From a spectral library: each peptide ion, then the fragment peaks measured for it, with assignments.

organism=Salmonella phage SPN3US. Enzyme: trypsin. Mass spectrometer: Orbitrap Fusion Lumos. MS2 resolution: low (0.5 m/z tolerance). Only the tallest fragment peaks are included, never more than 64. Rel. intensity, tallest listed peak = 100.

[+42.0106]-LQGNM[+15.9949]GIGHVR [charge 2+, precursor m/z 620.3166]
110.06 15 immonium H
120.17 16
128.12 79 a1
129.15 18
136.06 24
155.13 43
173.13 33
175.18 32 y1
185.13 10
225.14 17
238.24 13
243.20 10
249.21 33
250.18 13
256.18 11 a2 or y2-H2O
266.18 34 b2-H2O
274.19 13 y2
277.15 29
284.19 31 b2
299.15 16
317.16 12
327.24 20
341.25 9 b3
345.19 12
372.18 9
390.22 11
411.27 12 y3
446.51 9
455.22 12 b4
468.25 48 y4
474.17 18
478.76 13 y9²⁺
490.16 9
491.16 13
492.25 9
502.29 10
519.32 14
533.71 18
534.32 20
542.87 15 y10²⁺
570.86 20
579.20 14
579.84 12
581.51 13
588.37 26
592.28 9
602.48 57
603.30 29
611.31 32 p-H2O²⁺
611.95 30
638.35 36 y6
721.37 9
733.27 11
785.42 10 y7
891.36 9
892.41 86
899.41 10 y8
939.39 9
956.42 100 y9
957.42 11 y9 13C
962.44 9
963.39 30
1067.45 9
1084.51 9 y10
Probability: 0.90

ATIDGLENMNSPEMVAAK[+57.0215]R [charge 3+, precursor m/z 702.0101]
110.13 18
114.09 16
120.04 50
129.12 29
130.09 17
136.14 14
143.10 21
145.15 30
147.11 20
155.08 15 b2-H2O
171.13 23
173.09 42 b2
175.11 52 y1
183.10 15
185.17 15
187.11 35
199.24 29
201.09 21
213.15 15
215.11 16
226.14 15
227.07 41
229.21 28
240.06 16
244.11 25
246.15 20
257.08 14
258.14 17 a3
268.19 26 b3-H2O
286.08 32 b3
288.26 15
310.14 17
320.08 18
328.25 17
340.13 14
343.22 14
357.13 18
360.11 21 y2
385.20 26
399.17 14
415.18 15
431.19 33 y3
456.24 23
474.22 35
479.79 18 y8²⁺
502.24 62 y4
514.35 18 y9-H2O²⁺
533.66 21
542.78 23
601.31 38 y5
627.28 14
629.28 66
732.35 40 y6
757.35 24
858.40 42
861.37 25 y7
906.33 33
958.44 100 y8
959.43 20 y8 13C
987.32 14
1019.41 16
1045.45 33 y9
1084.45 32
1159.40 30 y10
Probability: 0.90